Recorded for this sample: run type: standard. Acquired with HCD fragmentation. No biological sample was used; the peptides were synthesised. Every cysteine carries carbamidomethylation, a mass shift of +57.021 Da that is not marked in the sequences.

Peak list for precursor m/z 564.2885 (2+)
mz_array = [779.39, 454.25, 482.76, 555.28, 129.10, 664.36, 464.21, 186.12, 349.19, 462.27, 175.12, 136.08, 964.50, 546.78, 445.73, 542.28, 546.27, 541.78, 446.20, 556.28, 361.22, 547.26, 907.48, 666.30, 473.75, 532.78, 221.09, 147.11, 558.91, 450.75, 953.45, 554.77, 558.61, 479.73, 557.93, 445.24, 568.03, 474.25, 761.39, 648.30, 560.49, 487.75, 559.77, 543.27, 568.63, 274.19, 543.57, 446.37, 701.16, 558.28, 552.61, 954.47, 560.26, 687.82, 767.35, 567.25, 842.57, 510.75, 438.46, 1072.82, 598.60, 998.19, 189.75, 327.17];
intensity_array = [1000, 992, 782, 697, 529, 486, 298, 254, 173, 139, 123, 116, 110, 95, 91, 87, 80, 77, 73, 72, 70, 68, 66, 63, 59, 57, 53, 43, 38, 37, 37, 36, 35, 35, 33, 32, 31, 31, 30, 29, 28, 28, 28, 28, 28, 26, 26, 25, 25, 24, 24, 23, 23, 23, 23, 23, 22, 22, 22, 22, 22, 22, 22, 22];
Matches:
  YGKDTTTSVR	very high
Mods: none
Molecular formula: C47H78N14O18
Matched intensity: 76%
What each peak is:
136.08  Imm-Y
175.12  y1+
186.12  internal GK
221.09  b2+
274.19  y2+
349.19  b3+
361.22  y3+
445.24  y4-NH3+
445.73  y8-NH3++
446.20  b4-H2O+
454.25  y8++
462.27  y4+
464.21  b4+
473.75  y9-H2O++
474.25  y9-NH3++
482.76  y9++
555.28  prec-H2O++
648.30  b6-H2O+
664.36  y6+
666.30  b6+
761.39  y7-H2O+
767.35  b7+
779.39  y7+
907.48  y8+
953.45  b9+
964.50  y9+